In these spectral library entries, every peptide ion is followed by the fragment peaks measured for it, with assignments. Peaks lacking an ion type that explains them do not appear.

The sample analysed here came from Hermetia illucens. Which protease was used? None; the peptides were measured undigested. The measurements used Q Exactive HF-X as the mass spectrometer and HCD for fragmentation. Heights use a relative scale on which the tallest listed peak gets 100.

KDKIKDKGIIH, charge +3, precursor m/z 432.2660
110.072 88 immonium H
156.077 100 y1
226.119 15 b2-H2O
227.101 6 b2-NH3
242.186 4 int(KI)
244.130 16 b2
269.161 14 y2
357.214 9 int(DKI)
372.225 4 b3
405.745 4 y7^2
426.591 14 precursor-NH3^3
439.267 11 y4
467.298 3 b4-H2O
485.308 5 b4
526.336 6 y9^2
567.364 6 y5
583.851 10 y10^2
682.389 5 y6
810.486 5 y7
P(correct): 99%